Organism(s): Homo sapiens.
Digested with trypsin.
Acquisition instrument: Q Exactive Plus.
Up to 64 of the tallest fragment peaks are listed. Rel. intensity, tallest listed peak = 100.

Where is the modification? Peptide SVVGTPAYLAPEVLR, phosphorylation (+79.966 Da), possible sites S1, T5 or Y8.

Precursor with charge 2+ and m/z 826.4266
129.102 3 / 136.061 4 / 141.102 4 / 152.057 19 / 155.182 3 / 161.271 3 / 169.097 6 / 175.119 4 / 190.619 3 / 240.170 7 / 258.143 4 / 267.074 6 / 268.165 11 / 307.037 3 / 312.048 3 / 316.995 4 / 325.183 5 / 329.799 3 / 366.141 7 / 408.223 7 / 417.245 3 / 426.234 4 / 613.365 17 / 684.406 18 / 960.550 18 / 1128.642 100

The peptide is S[+79.9663]VVGTPAYLAPEVLR, with the modification on S1. b2 at 267.074 and b3 at 366.141: consistent with S1, not with T5. b3 at 366.141, y8 at 960.550 and y10 at 1128.642 can be explained by S1 but not by Y8.

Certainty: 99%
Identified fragments:
1128.64 → y10
684.41 → y6
960.55 → y8
613.37 → y5
268.17 → b3-H3PO4
366.14 → b3
169.10 → b2-H3PO4
267.07 → b2
325.18 → b4-H3PO4
175.12 → y1
258.14 → int. VGT
426.23 → b5-H3PO4